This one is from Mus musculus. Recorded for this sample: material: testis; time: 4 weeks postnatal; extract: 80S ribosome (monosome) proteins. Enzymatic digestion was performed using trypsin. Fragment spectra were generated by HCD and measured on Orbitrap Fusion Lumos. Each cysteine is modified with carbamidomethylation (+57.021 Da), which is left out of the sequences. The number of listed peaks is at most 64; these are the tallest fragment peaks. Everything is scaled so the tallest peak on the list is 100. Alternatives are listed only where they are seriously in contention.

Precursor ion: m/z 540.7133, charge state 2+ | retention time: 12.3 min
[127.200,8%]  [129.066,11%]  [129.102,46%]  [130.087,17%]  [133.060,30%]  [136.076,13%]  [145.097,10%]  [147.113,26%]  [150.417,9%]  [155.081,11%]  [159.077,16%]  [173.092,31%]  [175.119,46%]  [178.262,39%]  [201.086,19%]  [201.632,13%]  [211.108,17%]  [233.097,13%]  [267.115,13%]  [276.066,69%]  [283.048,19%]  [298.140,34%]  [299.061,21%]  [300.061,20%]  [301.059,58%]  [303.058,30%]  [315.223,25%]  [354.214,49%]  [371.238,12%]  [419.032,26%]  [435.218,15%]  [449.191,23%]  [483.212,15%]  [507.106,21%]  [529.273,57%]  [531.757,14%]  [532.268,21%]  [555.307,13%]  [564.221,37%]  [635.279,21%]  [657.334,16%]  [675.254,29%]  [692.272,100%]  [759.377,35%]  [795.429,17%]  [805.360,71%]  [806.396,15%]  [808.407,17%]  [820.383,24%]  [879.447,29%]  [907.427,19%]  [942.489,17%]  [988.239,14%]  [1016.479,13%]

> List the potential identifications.
DCIQDCNR
Estimated probability: 0.99

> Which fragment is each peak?
175.119 [y1], 449.191 [y3], 564.221 [y4], 692.272 [y5], 805.360 [y6], 276.066 [b2], 675.254 [y5-NH3]

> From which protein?
Sperm-associated antigen 1 (Spag1, Q80ZX8), residues 490 to 497.

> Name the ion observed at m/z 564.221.
What appears at m/z 564.221 is y4, namely the last 4 residues (DCNR), charge 1+.

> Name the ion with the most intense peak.
You are looking at y5 at m/z 692.272, which corresponds to the last 5 residues (QDCNR), charge 1+.